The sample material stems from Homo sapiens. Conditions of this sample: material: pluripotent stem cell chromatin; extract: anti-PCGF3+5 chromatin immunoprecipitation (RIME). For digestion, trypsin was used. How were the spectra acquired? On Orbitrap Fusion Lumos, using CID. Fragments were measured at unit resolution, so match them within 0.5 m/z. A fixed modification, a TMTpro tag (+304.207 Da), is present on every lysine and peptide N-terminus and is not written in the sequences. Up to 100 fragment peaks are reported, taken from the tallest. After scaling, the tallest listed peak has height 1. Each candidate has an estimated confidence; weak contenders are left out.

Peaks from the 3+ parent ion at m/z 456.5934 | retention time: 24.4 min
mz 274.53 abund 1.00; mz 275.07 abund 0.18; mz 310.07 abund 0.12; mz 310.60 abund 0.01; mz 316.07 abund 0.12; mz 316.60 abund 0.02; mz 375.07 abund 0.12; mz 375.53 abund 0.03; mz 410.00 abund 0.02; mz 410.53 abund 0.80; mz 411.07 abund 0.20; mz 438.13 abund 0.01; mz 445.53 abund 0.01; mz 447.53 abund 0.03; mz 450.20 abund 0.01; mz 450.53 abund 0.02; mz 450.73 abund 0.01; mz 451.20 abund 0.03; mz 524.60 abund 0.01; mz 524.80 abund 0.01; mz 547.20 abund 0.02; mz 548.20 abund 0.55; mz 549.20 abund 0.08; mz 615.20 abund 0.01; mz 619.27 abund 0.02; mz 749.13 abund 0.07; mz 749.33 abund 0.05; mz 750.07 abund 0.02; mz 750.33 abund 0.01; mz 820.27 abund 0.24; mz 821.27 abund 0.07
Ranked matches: {"EDAEAPK": 0.99}
Modifications: only the fixed ones; Molecular formula: C47[13C]14H100N10[15N]4O20; Calculated monoisotopic mass: 1366.7589 Da; Error: -0.4 ppm; Intensity explained: 62%; Bond coverage: 4 of 6; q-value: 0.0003; Protein: CXADR-like membrane protein (CLMP, Q9H6B4); Taxon: Homo sapiens; Order not shown by the fragments: E1-D2, A3-E4
Fragment annotation:
y2 2+: 274.53
y3 2+: 310.07
b4 2+: 375.53
b5 2+: 411.07
y1: 451.20
y2: 548.20
b2: 549.20
y3: 619.27
b4: 749.13
b5: 820.27
b5 isotope: 821.27